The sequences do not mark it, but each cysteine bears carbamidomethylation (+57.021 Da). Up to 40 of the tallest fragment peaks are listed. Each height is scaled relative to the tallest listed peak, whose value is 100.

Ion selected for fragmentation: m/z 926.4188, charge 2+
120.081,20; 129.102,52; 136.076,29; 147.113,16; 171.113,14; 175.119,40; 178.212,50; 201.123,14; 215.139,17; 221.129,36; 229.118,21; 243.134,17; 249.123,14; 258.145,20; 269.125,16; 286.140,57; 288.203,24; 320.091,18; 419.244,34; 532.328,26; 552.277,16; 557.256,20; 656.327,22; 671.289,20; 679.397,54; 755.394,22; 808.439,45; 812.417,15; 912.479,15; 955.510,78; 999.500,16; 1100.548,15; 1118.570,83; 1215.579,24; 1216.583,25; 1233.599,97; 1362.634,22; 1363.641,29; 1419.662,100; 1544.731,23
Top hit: LGDM[Oxidation]GEDYFEFLMLR
Chance of being right: 99%
Modified residues: oxidation on M4
Formula: C83H122N18O26S2
Calculated mass: 1850.8219 Da
Precursor error: +0.6 ppm
Matched intensity: 66%
Neutral mass: 1850.823 Da
Annotation:
mz,ion
120.081,immonium F
136.076,immonium Y
171.113,b2
175.119,y1
258.145,a3
286.140,b3
288.203,y2
320.091,internal GDM[Oxidation]
419.244,y3
532.328,y4
679.397,y5
808.439,y6
955.510,y7
1118.570,y8
1215.579,y9-H2O
1216.583,y9-NH3
1233.599,y9
1362.634,y10
1363.641,y10 M+1
1419.662,y11

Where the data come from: The material is from Borreliella burgdorferi. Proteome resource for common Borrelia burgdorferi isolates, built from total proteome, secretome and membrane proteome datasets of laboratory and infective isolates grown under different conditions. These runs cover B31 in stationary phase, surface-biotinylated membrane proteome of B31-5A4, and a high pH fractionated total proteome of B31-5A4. Sample details: run type: fraction series; strain: B31-5A4; extract: total proteome, high pH reversed-phase fractionation; fraction: fraction 3.